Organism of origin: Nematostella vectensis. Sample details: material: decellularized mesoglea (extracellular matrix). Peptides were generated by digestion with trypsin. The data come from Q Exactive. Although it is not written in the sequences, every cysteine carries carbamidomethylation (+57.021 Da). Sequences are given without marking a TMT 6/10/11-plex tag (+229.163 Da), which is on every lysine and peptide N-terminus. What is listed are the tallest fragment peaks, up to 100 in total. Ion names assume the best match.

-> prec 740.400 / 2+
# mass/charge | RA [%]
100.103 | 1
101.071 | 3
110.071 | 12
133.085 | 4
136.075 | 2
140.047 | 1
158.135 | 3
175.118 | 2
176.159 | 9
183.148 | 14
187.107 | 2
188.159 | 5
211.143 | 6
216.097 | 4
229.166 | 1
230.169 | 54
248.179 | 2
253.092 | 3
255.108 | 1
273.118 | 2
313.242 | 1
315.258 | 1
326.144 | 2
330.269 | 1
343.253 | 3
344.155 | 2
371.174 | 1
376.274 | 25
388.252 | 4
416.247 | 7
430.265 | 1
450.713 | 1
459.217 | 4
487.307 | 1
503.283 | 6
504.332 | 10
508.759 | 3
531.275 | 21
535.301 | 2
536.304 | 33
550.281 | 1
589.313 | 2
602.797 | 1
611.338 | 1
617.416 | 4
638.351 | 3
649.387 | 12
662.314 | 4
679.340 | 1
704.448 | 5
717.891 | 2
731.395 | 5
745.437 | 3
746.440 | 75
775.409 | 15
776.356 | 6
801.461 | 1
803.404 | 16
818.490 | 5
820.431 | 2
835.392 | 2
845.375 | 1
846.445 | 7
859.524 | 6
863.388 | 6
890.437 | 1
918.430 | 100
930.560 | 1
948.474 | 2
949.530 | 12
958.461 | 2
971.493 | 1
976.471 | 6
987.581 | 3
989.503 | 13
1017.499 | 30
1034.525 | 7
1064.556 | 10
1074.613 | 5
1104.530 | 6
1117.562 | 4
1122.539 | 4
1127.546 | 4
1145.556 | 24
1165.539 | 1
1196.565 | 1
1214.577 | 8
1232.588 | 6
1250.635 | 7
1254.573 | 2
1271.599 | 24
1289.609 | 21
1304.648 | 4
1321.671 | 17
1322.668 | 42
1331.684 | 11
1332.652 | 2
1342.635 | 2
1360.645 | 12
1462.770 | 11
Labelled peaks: 230.169 (whole tag), 376.274 (y1), 531.275 (b2), 949.530 (y6), 1064.556 (y7), 504.332 (y2), 416.247 (b1), 863.388 (b5), 1104.530 (b7), 776.356 (b4), 976.471 (b6), 503.283 (a2), 731.395 (precursor-H2O²⁺), 704.448 (y4), 818.490 (y5), 388.252 (a1), 662.314 (b3), 617.416 (y3), 101.071 (immonium Q), 948.474 (a6), 835.392 (a5), 958.461 (b6-H2O), 487.307 (y2-NH3), 845.375 (b5-H2O), 801.461 (y5-NH3)
Interpretation: WDMNSLQK, probable
Calculated mass: 1478.7957 Da
Explained intensity: 24%
Source protein: RNA helicase (NEMVEDRAFT_v1g114611, A7SDX5)
Taxon: Nematostella vectensis